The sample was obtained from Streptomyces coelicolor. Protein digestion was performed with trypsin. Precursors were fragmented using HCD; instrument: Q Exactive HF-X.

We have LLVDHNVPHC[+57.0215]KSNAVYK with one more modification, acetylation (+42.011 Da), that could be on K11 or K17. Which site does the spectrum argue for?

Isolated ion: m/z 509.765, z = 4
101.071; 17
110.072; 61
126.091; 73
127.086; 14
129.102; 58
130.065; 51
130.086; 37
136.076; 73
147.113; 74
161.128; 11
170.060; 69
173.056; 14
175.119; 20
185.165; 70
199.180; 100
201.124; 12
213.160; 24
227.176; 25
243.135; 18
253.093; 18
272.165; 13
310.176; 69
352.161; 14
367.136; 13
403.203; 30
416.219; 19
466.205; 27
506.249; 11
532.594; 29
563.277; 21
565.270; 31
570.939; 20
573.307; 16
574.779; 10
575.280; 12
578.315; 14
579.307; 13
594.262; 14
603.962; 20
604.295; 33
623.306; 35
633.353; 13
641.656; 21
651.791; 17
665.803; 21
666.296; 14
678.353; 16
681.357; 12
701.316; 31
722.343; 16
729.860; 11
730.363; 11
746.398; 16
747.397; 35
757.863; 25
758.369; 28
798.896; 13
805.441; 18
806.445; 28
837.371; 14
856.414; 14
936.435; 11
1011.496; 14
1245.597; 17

K11 is the modified position, so the peptide reads LLVDHNVPHC[+57.0215]K[+42.0106]SNAVYK. Modification at K11 explains y1 at 147.113, y2 at 310.176 and b11++ at 678.353; modification at K17 does not.

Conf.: 99%
Marked peaks:
147.113 y1
310.176 y2
681.357 y6
1011.496 y8
506.249 y8++
574.779 y9++
1245.597 y10
623.306 y10++
729.860 y12++
532.594 y13+++
570.939 y14+++
603.962 y15+++
641.656 y16+++
227.176 b2
678.353 b11++
129.102 y1-H2O
130.086 y1-NH3
199.180 a2
352.161 int. VDH
367.136 int. DHN
466.205 int. VDHN
110.072 imm H
126.091 imm K(ac)-NH3
136.076 imm Y
575.280 y9++ iso1
604.295 y15+++ iso1
730.363 y12++ iso1